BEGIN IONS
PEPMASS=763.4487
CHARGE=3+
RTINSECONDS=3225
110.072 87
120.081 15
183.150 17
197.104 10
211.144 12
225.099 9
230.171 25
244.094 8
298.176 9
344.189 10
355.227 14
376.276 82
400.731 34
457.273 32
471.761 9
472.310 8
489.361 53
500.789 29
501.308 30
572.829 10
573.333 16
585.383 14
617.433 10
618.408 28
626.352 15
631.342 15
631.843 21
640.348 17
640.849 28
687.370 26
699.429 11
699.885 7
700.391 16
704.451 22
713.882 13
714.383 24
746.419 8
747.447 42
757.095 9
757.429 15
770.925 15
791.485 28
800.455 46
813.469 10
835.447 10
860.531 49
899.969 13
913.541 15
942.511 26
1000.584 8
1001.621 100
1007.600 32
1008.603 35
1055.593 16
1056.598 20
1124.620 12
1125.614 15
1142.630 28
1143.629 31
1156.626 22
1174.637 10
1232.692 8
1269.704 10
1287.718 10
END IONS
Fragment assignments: tag ion (230.17), internal SLP (298.18), y1 (376.28), y2 (489.36), internal PLSSQL (626.35), b4 (687.37), y4 (704.45), y5 (791.49), b5 (800.46), b6 (913.54), y7 (1001.62), b9-H2O (1156.63), b9 (1174.64), b10-H2O (1269.70), b10 (1287.72)
Call: (tmt)-SPLC(cam)LLSSSLPLSSQLK(tmt)
Reliability: firm, 99%
Molecular formula: C96[13C]8H180N22[15N]2O30S
Monoisotopic mass: 2287.3227 Da
Mass error: +0.7 ppm
Share of listed intensity explained: 33%
Backbone bonds with an ion: 9 of 16
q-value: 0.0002
Precursor neutral mass: 2287.324 Da
Apparently also in the isolation window: (tmt)-ELINNELSHFLEEIK(tmt) (3+, m/z 762.77): b3 (585.38), y3 (618.41), b4 (699.43), y4 (747.45), b5 (813.47), y5 (860.53), b6 (942.51), y6 (1007.60), b7 (1055.59), b8 (1142.63)

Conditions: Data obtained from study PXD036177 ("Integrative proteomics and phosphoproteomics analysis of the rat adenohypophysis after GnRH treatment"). The sample comes from Rattus norvegicus. Sample conditions: material: adenohypophysis; multiplexed conditions: negative control and GnRH (gonadorelin) treated. Digestion protease: trypsin. MS/MS on Q Exactive HF, fragmentation by HCD.